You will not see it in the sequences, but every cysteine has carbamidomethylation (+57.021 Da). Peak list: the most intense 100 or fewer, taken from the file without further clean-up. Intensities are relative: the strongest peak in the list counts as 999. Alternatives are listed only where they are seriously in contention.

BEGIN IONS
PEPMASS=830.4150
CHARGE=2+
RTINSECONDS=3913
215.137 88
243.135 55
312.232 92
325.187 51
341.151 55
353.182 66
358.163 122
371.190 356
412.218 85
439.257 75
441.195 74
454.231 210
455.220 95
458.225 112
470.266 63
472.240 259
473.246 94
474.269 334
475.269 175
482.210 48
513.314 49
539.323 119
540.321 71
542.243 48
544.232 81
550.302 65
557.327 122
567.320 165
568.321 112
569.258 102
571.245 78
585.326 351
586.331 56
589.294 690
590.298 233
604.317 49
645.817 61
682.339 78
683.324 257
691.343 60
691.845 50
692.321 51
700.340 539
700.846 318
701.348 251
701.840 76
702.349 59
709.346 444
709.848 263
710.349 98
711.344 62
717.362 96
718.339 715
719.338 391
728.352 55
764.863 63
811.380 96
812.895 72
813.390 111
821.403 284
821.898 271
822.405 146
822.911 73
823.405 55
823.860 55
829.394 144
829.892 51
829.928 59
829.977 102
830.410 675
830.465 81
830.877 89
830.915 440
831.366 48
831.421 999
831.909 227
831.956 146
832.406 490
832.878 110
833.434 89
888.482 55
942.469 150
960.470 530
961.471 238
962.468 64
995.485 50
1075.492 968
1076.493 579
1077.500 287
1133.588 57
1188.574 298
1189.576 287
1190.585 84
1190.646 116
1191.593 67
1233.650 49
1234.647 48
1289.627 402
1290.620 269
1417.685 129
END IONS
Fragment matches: 589.294 [y5], 718.339 [y6 +E], 960.470 [y8 +EL], 1075.492 [y9 +D], 1188.574 [y10 +L], 1289.627 [y11 +T], 1417.685 [y12 +Q], 709.346 [y12^2+], 243.135 [b2 +LE], 371.190 [b3 +Q], 472.240 [b4 +T], 585.326 [b5 +L], 942.469 [b8 +DEL], 764.863 [y13-18^2+], 353.182 [b3-18], 454.231 [b4-18], 455.220 [b4-17], 567.320 [b5-18], 682.339 [b6-18], 683.324 [b6-17], 811.380 [b7-18], 215.137 [a2], 557.327 [a5], 821.403 [parent-18^2+], 830.410 [parent^2+], 358.163 [internal LDE], 458.225 [internal QTLD], 473.246 [b4 isotope], 568.321 [b5-18 isotope], 586.331 [b5 isotope], 590.298 [y5 isotope], 709.848 [y12^2+ isotope], 710.349 [y12^2+ 2nd isotope], 719.338 [y6 isotope], 821.898 [parent-18^2+ isotope], 822.405 [parent-18^2+ 2nd isotope], 822.911 [parent-18^2+ 3rd isotope], 830.915 [parent^2+ isotope], 961.471 [y8 isotope], 962.468 [y8 2nd isotope], 1076.493 [y9 isotope], 1077.500 [y9 2nd isotope], 1189.576 [y10 isotope], 1190.585 [y10 2nd isotope], 1191.593 [y10 3rd isotope], 1290.620 [y11 isotope]
Interpretation: LEQTLDELEGS[Formyl]LER
Confidence: 0.45
Other possibilities: LEQTLDEIEGS[Formyl]LER, 0.45; another sequence or form, 0.10
Neutral mass: 1658.815 Da

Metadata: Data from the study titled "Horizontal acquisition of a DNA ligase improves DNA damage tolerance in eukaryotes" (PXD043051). Material from Adineta vaga was analysed. Conditions of this sample: material: whole animal soluble protein extract. The protease used was trypsin. Which instrument? timsTOF Pro.